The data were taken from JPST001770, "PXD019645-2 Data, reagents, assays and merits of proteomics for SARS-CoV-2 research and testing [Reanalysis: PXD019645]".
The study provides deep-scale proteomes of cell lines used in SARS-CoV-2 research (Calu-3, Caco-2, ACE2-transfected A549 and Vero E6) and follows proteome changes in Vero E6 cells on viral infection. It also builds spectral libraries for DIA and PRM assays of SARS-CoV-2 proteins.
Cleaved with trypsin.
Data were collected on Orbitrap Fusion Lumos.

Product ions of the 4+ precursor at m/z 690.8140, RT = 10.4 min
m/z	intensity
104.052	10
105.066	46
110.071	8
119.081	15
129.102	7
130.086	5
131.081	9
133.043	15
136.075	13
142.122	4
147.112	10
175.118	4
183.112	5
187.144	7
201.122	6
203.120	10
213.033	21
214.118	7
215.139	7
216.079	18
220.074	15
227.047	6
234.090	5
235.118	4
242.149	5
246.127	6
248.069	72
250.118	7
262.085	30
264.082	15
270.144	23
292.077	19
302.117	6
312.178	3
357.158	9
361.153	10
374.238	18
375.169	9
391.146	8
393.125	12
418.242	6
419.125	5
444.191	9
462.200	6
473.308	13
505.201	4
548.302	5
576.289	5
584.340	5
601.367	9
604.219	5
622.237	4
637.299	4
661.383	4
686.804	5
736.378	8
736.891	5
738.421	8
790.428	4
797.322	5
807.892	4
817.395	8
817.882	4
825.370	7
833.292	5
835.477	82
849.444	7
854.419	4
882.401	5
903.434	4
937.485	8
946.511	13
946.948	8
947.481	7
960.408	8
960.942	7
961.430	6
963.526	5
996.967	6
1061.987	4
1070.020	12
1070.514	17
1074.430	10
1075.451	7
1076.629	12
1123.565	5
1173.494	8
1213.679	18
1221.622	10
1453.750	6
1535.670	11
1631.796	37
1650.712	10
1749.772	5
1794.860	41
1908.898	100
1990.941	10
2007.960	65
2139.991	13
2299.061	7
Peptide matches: {"SC(+57.02)LTC(+57.02)MVNYC(+57.02)EEHLQPHQVNIK": "99%"}
Modifications: carbamidomethylation on C2, carbamidomethylation on C5 and carbamidomethylation on C10
Calculated monoisotopic mass: 2759.2288 Da
Matched intensity: 68%
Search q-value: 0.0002
Residues whose order the peaks leave open: S1-C2, N20-I21
Marked peaks:
104.052	M immonium
110.071	H immonium
129.102	y(1)-H2O
130.086	y(1)-NH3
133.043	C(cam) immonium
136.075	Y immonium
147.112	y(1)
187.144	internal LT-CO
214.118	internal VN
215.139	internal LT
220.074	a(2)
234.090	internal TC(+57.02)-CO
235.118	internal PH
242.149	internal LQ
248.069	b(2)
262.085	internal TC(+57.02)
264.082	internal C(+57.02)M-CO
292.077	internal C(+57.02)M
357.158	internal C(+57.02)LT-H2O
361.153	b(3)
374.238	y(3)
375.169	internal C(+57.02)LT
391.146	internal C(+57.02)MV
393.125	internal TC(+57.02)M
418.242	y(7)++
419.125	internal C(+57.02)EE
444.191	b(4)-H2O
462.200	b(4)
473.308	y(4)
576.289	internal PHQVN
584.340	y(5)-NH3
601.367	y(5)
604.219	b(5)-H2O
622.237	b(5)
736.378	y(12)++
738.421	y(6)
807.892	y(13)-NH3++
835.477	y(7)
946.511	y(8)-NH3
963.526	y(8)
1070.020	y(17)++
1070.514	y(17)++ 13C
1076.629	y(9)
1213.679	y(10)
1453.750	y(12)-H2O
1631.796	y(13)
1794.860	y(14)
1908.898	y(15)
1990.941	y(16)-NH3
2007.960	y(16)
2299.061	y(18)